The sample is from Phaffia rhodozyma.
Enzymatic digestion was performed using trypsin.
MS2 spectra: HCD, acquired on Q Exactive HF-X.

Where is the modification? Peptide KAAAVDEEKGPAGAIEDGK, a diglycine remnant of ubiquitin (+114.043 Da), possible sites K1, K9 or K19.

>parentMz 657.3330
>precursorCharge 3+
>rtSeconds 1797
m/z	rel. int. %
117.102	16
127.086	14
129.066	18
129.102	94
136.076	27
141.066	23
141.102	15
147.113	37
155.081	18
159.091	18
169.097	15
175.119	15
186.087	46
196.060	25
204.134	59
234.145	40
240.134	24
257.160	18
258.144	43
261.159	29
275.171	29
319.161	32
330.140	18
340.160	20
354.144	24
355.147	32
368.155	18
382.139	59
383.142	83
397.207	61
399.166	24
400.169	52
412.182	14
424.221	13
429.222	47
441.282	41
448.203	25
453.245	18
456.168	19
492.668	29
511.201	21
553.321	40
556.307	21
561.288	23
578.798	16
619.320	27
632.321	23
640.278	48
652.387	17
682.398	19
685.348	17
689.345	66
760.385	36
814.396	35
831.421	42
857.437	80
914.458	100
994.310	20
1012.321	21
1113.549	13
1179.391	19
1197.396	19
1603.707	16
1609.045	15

K9 carries the modification: KAAAVDEEK(+114.04)GPAGAIEDGK. Evidence: b_5 at 441.282, b_6 at 556.307 and b_8 at 814.396. Fits K9. Does not fit K1. Placement on K9 fits y_7 at 689.345, y_9 at 857.437 and y_10 at 914.458; placement on K19 does not.

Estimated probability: 0.99
Annotated peaks: 127.086 = b_3-18(2+) | 129.102 = y_1-18 | 147.113 = y_1 | 204.134 = y_2 | 319.161 = y_3 | 429.222 = y_9(2+) | 441.282 = b_5 | 448.203 = y_4 | 556.307 = b_6 | 561.288 = y_5 | 578.798 = y_11(2+) | 632.321 = y_6 | 685.348 = b_7 | 689.345 = y_7 | 760.385 = y_8 | 814.396 = b_8 | 857.437 = y_9 | 914.458 = y_10 | 1113.549 = b_10